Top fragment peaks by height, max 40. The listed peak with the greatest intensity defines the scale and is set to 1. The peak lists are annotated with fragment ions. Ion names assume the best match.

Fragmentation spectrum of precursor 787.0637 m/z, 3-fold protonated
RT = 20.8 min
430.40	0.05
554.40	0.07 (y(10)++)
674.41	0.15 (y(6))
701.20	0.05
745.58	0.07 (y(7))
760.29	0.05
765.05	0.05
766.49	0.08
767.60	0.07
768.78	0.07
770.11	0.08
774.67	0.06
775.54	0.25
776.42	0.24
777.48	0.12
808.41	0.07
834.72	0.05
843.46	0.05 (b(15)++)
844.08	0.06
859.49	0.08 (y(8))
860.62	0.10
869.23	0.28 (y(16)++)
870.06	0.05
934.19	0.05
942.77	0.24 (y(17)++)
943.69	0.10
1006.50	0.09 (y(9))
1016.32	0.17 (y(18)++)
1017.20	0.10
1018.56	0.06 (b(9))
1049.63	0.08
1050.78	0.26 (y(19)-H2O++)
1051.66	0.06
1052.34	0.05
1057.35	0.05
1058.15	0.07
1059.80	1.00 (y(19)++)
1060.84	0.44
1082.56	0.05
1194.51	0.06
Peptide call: LQSFFGKPLSFTM(+15.99)NADEAIAR
Confidence: 0.99
Elemental formula: C106H163N27O32S
Precursor mass error: +0.6 ppm
Matched intensity: 49%
Measured neutral mass: 2358.169 Da
Residues the ladder does not order: L1-Q2, G6-L9, S10-F11, D16-R21

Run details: Proteins were subjected to digestion with trypsin. Acquired on LTQ Orbitrap. Fragment tolerance: 0.5 m/z.